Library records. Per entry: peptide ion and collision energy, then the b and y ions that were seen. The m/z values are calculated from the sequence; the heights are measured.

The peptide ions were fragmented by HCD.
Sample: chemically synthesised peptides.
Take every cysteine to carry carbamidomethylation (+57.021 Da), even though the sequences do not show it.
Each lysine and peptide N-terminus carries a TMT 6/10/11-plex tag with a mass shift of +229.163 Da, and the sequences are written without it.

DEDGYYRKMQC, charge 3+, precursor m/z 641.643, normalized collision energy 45
179.0485 / 0.430 [y1]
307.1071 / 0.090 [y2]
345.1971 / 0.990 [b1]
438.1476 / 0.030 [y3]
474.2397 / 0.420 [b2]
476.2569 / 0.010 [y5++]
589.2667 / 1.000 [b3]
646.2881 / 0.730 [b4]
667.8310 / 0.180 [y8++]
789.8657 / 0.030 [y10++]
795.4055 / 0.100 [y4]
809.3515 / 0.330 [b5]
972.4148 / 0.100 [b6]
1128.5159 / 0.070 [b7]

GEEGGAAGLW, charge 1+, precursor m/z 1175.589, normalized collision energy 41
205.0972 / 0.060 [y1]
287.1917 / 0.340 [b1]
318.1812 / 0.010 [y2]
416.2343 / 0.660 [b2]
517.2769 / 0.490 [y5]
545.2769 / 0.470 [b3]
574.2984 / 0.080 [y6]
602.2983 / 0.530 [b4]
631.3198 / 0.430 [y7]
659.3198 / 1.000 [b5]
730.3569 / 0.730 [b6]
801.3940 / 0.320 [b7]
858.4155 / 0.230 [b8]

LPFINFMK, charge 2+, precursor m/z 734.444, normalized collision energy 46
343.2543 / 1.000 [b1]
376.2757 / 0.610 [y1]
440.3070 / 0.160 [b2]
507.3162 / 0.440 [y2]
587.3754 / 0.250 [b3]
654.3846 / 0.310 [y3]
700.4595 / 0.080 [b4]
768.4276 / 0.320 [y4]
814.5024 / 0.090 [b5]
881.5116 / 0.130 [y5]
961.5709 / 0.010 [b6]
1028.5801 / 0.050 [y6]
1125.6328 / 0.100 [y7]

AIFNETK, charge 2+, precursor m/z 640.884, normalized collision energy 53
301.2073 / 1.000 [b1]
376.2757 / 0.120 [y1]
414.2914 / 0.250 [b2]
477.3234 / 0.080 [y2]
561.3598 / 0.060 [b3]
606.3660 / 0.010 [y3]
675.4027 / 0.030 [b4]
720.4089 / 0.010 [y4]

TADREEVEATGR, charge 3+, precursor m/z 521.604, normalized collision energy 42
175.1190 / 0.750 [y1]
232.1404 / 0.240 [y2]
331.2179 / 0.190 [b1]
333.1881 / 0.280 [y3]
337.1952 / 0.370 [b4++]
381.1931 / 0.060 [y7++]
401.7165 / 0.140 [b5++]
402.2550 / 0.310 [b2]
404.2252 / 0.970 [y4]
466.2378 / 0.690 [b6++]
515.7720 / 0.380 [b7++]
517.2819 / 0.950 [b3]
523.7649 / 0.980 [y9++]
533.2678 / 0.950 [y5]
580.2933 / 1.000 [b8++]
581.2784 / 0.170 [y10++]
615.8118 / 0.380 [b9++]
616.7969 / 0.270 [y11++]
632.3362 / 0.700 [y6]
666.3356 / 0.130 [b10++]
694.8464 / 0.350 [b11++]
761.3788 / 0.390 [y7]
890.4214 / 0.300 [y8]

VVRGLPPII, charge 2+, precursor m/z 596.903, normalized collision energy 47
132.1019 / 0.040 [y1]
245.1860 / 0.070 [y2]
321.2184 / 0.510 [b4++]
329.2386 / 0.350 [b1]
342.2387 / 0.230 [y3]
377.7605 / 0.310 [b5++]
426.2869 / 1.000 [b6++]
428.3070 / 0.240 [b2]
439.2915 / 0.630 [y4]
474.8132 / 0.440 [b7++]
531.3553 / 0.020 [b8++]
552.3755 / 0.040 [y5]
584.4081 / 0.130 [b3]
641.4296 / 0.140 [b4]
754.5137 / 0.140 [b5]
765.4981 / 0.020 [y7]
851.5665 / 0.020 [b6]
864.5665 / 0.030 [y8]

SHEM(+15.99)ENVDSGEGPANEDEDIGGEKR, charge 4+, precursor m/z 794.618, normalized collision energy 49
175.1190 / 0.180 [y1]
227.6342 / 0.320 [b2++]
266.6920 / 0.100 [y2++]
292.1555 / 0.670 [b3++]
317.2022 / 0.440 [b1]
365.6732 / 0.320 [b4++]
388.2348 / 0.040 [y5++]
430.1945 / 0.120 [b5++]
444.7769 / 0.210 [y6++]
454.2611 / 1.000 [b2]
487.2160 / 0.100 [b6++]
502.2903 / 0.030 [y7++]
532.3768 / 0.120 [y2]
566.8116 / 0.070 [y8++]
583.3038 / 0.560 [b3]
624.3251 / 0.020 [y9++]
688.8464 / 0.010 [y10++]
718.4409 / 0.030 [y4]
730.3391 / 0.020 [b4]
745.8679 / 0.020 [y11++]
775.4623 / 0.090 [y5]
781.3864 / 0.010 [y12++]
858.4235 / 0.010 [y14++]
859.3817 / 0.020 [b5]
888.5464 / 0.150 [y6]
973.4247 / 0.020 [b6]
1003.5734 / 0.040 [y7]
1132.6160 / 0.040 [y8]
1247.6429 / 0.030 [y9]
1376.6855 / 0.010 [y10]
1490.7284 / 0.010 [y11]
1561.7655 / 0.020 [y12]

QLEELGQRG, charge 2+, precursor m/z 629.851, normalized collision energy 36
232.1404 / 0.110 [y2]
358.2288 / 0.810 [b1]
360.1990 / 0.040 [y3]
417.2205 / 0.150 [y4]
471.3128 / 0.310 [b2]
530.3045 / 0.630 [y5]
592.3353 / 0.300 [b8++]
600.3555 / 0.700 [b3]
659.3471 / 0.400 [y6]
729.3980 / 1.000 [b4]
788.3897 / 0.240 [y7]
842.4821 / 0.380 [b5]
899.5035 / 0.300 [b6]
901.4738 / 0.460 [y8]
1027.5621 / 0.140 [b7]

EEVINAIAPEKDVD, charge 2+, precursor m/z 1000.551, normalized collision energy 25
359.2128 / 0.180 [b1]
488.2554 / 0.270 [b2]
587.3238 / 0.400 [b3]
700.4079 / 0.470 [b4]
705.3980 / 0.170 [y4]
814.4508 / 0.310 [b5]
826.9848 / 0.200 [b11++]
884.4983 / 0.870 [b12++]
885.4879 / 0.520 [b6]
931.4934 / 1.000 [y6]
934.0325 / 0.730 [b13++]
998.5720 / 0.700 [b7]
1002.5305 / 0.840 [y7]
1069.6091 / 0.690 [b8]
1115.6146 / 0.290 [y8]
1186.6517 / 0.210 [y9]
1300.6946 / 0.270 [y10]
1413.7787 / 0.180 [y11]
1512.8470 / 0.100 [y12]

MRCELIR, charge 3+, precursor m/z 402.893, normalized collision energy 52
175.1190 / 1.000 [y1]
259.1595 / 0.250 [b2++]
288.2030 / 0.220 [y2]
339.1749 / 0.060 [b3++]
361.2107 / 0.240 [b1]
401.2871 / 0.140 [y3]
403.6962 / 0.040 [b4++]
517.3118 / 0.060 [b2]
530.3297 / 0.050 [y4]
690.3604 / 0.040 [y5]

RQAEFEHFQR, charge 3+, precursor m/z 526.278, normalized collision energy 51
175.1190 / 1.000 [y1]
193.6393 / 0.190 [b1++]
257.6686 / 0.110 [b2++]
293.1871 / 0.050 [b3++]
294.1561 / 0.060 [y4++]
303.1775 / 0.230 [y2]
357.7084 / 0.530 [b4++]
386.2713 / 0.420 [b1]
431.2426 / 0.130 [b5++]
450.2459 / 0.430 [y3]
495.7639 / 0.220 [b6++]
514.3299 / 0.050 [b2]
585.3670 / 0.080 [b3]
587.3049 / 0.270 [y4]
714.4096 / 0.300 [b4]
716.3475 / 0.090 [y5]
861.4780 / 0.100 [b5]
863.4158 / 0.070 [y6]
990.5206 / 0.090 [b6]
992.4584 / 0.020 [y7]
1063.4956 / 0.030 [y8]